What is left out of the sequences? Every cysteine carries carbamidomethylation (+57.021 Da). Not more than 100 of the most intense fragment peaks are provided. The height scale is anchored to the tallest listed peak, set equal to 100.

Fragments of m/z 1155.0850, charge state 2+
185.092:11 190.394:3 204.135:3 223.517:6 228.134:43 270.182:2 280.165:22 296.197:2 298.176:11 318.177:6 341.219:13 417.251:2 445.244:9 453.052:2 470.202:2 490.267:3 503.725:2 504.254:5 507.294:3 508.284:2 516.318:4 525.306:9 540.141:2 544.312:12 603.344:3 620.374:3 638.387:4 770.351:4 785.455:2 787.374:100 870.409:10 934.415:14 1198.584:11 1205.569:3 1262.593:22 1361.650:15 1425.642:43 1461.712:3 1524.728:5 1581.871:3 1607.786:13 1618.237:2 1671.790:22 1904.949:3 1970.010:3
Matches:
1. LNLPSIFVYGGTIM[Oxidation]PGEWNGK 99%
Chemical formula: C107H161N25O30S
Calculated mass: 2308.1562 Da
Mass error: -0.3 ppm
Matched intensity: 91%
Bond coverage: 13 of 20
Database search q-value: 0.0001
Taxon: Nitrososphaera viennensis
Measured neutral mass: 2308.155 Da
Order not fixed by the main ion series: L1-N2, P4-S5, G11-I13, P15-E17, G20-K21
Ions assigned: y7 (787.374); b2 (228.134); y13 (1425.642); y12 (1262.593); y15 (1671.790); internal-LPS-H2O (280.165); y13-CH4SO (1361.650); y8 (934.415); y15-CH4SO (1607.786); b3 (341.219); internal-PSIFV (544.312); internal-LPS (298.176); y12-CH4SO (1198.584); internal-PS (185.092); y8-CH4SO (870.409); internal-PSIF (445.244); b5 (525.306); y3 (318.177); y4 (504.254); y14 (1524.728); b6 (638.387); y7-NH3 (770.351); y2 (204.135); b6-H2O (620.374); y11 (1205.569); y18-CH4SO (1904.949); b5-H2O (507.294); b5-NH3 (508.284); b7 (785.455); internal-PGEW (470.202)

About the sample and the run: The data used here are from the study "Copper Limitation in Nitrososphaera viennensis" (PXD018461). In terms of species, the sample is from Nitrososphaera viennensis EN76. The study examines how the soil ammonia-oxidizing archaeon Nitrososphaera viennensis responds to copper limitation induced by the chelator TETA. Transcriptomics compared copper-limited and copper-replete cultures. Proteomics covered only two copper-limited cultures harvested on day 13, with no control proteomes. The sample: strain: EN76; material: cells; treatment: copper limitation (TETA chelator); time: 13 days; extract: TRIzol protein extract. Enzyme: trypsin. Analysis was carried out on Q Exactive Plus. Peaks come from MaxQuant's processed lists, in which most multiply charged fragments are given as 1+.